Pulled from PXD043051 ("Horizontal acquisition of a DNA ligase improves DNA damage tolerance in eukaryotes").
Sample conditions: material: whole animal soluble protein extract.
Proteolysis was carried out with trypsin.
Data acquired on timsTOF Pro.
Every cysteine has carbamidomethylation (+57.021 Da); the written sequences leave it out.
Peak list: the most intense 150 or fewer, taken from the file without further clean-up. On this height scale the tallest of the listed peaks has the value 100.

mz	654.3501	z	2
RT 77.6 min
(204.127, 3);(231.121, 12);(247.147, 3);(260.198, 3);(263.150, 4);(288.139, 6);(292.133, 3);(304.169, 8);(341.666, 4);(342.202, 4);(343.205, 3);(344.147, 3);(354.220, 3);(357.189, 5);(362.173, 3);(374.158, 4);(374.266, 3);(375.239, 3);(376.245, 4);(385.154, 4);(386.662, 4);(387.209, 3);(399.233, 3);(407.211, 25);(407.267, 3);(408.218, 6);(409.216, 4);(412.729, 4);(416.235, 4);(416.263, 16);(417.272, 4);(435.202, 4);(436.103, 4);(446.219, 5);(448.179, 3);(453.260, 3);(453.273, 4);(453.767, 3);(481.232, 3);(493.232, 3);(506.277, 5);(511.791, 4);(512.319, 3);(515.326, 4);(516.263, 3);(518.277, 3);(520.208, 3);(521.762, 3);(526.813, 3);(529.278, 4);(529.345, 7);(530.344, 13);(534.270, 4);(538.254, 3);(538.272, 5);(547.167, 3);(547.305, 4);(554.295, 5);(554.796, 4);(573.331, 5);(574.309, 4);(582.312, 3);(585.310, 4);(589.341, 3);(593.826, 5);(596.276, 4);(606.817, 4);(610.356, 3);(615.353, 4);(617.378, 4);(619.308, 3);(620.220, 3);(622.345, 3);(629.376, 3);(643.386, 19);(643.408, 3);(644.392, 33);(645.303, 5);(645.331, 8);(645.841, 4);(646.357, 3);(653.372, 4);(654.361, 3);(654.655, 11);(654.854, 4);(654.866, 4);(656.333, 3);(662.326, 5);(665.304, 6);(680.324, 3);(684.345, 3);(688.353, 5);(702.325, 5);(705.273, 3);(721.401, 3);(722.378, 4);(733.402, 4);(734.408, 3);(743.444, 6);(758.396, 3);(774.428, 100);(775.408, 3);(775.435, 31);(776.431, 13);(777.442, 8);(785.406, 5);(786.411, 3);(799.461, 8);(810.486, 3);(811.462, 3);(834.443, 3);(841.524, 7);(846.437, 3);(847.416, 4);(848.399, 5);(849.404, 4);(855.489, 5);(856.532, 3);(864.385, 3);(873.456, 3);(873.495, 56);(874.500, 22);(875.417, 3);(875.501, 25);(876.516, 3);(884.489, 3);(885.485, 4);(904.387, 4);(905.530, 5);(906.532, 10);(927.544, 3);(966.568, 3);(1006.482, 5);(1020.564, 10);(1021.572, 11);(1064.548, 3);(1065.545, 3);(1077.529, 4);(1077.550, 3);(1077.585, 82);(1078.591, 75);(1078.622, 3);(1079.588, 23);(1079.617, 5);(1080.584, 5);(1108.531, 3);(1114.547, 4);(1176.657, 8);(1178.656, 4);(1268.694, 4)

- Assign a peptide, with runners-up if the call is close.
  MVGFVMNILQR [99%]

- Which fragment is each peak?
  416.263 y3 | 529.345 y4 | 643.386 y5 | 774.428 y6 | 873.495 y7 | 1020.564 y8 | 1077.585 y9 | 1176.657 y10 | 288.139 b3 | 435.202 b4 | 534.270 b5 | 665.304 b6 | 399.233 y3-NH3 | 512.319 y4-NH3 | 516.263 b5-H2O | 875.417 b8-NH3 | 407.211 a4 | 506.277 a5 | 645.841 precursor-NH3++ | 408.218 a4 13C | 775.435 y6 13C | 874.500 y7 13C | 875.501 y7 13C2 | 1021.572 y8 13C | 1078.591 y9 13C | 1079.588 y9 13C2 | 1080.584 y9 13C3